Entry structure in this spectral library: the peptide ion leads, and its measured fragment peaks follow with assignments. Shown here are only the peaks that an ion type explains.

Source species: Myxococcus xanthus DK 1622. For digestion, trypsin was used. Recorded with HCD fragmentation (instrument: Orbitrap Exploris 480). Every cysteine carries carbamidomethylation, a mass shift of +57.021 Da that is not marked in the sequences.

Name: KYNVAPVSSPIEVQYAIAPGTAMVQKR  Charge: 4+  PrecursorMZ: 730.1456
337.187; 13 = b(6)++
340.187; 17 = internal-PIE
348.192; 10 = internal-YAI
363.165; 7 = internal-QYA
464.748; 8 = b(9)-H2O++
494.274; 76 = y(9)++
505.277; 12 = b(4)
513.275; 8 = b(10)-H2O++
522.283; 7 = b(10)++
529.793; 36 = y(10)++
576.315; 47 = b(5)
586.335; 18 = y(11)++
621.854; 30 = y(12)++
643.342; 10 = b(12)++
658.029; 18 = y(18)+++
703.385; 43 = y(13)++
758.410; 7 = y(14)-H2O++
758.904; 14 = y(14)-NH3++
767.415; 24 = y(14)++
772.435; 18 = b(7)
816.948; 18 = y(15)++
841.457; 10 = b(8)-H2O
859.470; 11 = b(8)
881.472; 22 = y(16)++
890.486; 9 = y(8)
928.488; 16 = b(9)-H2O
946.501; 40 = b(9)
986.539; 18 = y(18)++
987.541; 100 = y(9)
1058.578; 36 = y(10)
1156.636; 9 = b(11)
1171.664; 13 = y(11)
1242.701; 8 = y(12)
1285.679; 16 = b(12)
Assignment confidence: 0.99

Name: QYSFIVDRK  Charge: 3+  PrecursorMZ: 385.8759
259.158; 15 = y(4)++
264.135; 5 = a(2)
274.118; 6 = b(2)-H2O
275.101; 6 = b(2)-NH3
292.130; 3 = b(2)
303.214; 18 = y(2)
315.700; 16 = y(5)++
361.152; 13 = b(3)-H2O
362.138; 6 = b(3)-NH3
379.874; 17 = precursor-H2O+++
401.218; 4 = y(3)-NH3
418.241; 41 = y(3)
432.751; 24 = y(7)++
499.300; 4 = y(4)-H2O
508.219; 29 = b(4)-H2O
514.285; 4 = y(8)++
517.309; 100 = y(4)
621.309; 7 = b(5)-H2O
630.394; 38 = y(5)
777.460; 6 = y(6)
Assignment confidence: 0.99

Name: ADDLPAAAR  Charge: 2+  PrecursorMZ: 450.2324
284.088; 2 = b(3)-H2O
302.098; 61 = b(3)
317.192; 2 = y(3)
388.235; 5 = y(4)
468.257; 4 = y(5)-NH3
485.283; 100 = y(5)
598.368; 8 = y(6)
713.395; 15 = y(7)
828.420; 3 = y(8)
Assignment confidence: 0.99